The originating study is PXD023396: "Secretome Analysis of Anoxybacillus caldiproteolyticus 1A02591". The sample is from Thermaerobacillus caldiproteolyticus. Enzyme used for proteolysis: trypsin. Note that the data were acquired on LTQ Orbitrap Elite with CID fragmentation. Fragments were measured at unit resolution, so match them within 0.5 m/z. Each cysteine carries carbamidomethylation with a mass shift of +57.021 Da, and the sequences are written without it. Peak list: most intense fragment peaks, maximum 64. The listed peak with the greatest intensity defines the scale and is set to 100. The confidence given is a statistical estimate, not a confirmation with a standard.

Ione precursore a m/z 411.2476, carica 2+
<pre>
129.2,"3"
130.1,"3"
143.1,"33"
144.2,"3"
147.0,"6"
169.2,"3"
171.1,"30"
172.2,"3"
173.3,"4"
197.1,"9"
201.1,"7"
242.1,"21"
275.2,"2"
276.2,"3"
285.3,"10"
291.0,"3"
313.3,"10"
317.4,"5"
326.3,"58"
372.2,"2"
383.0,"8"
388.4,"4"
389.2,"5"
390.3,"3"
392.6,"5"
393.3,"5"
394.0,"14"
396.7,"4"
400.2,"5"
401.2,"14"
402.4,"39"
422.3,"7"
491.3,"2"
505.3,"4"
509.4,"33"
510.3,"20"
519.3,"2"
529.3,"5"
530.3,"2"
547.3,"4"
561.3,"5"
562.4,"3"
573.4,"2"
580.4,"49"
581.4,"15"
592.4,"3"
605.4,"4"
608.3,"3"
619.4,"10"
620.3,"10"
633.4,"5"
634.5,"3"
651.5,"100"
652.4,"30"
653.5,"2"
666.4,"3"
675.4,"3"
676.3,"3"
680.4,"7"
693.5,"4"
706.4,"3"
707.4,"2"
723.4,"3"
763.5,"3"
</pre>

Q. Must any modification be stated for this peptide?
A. No modification to report.

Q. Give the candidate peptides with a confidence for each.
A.
#1 GLAASFKK [0.99]

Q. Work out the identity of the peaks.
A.
651.5  y6
326.3  y6²⁺
580.4  y5
402.4  prec-H2O²⁺
509.4  y4
143.1  a2
171.1  b2
652.4  y6 isotope
242.1  b3
581.4  y5 isotope
313.3  b4
422.3  y3
147.0  y1
633.4  y6-H2O
400.2  b5
529.3  b6-H2O
547.3  b6
675.4  b7
491.3  y4-H2O
372.2  a5
275.2  y2

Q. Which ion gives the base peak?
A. Identity of m/z 651.5: y6 - the last 6 residues (AASFKK), charge 1+.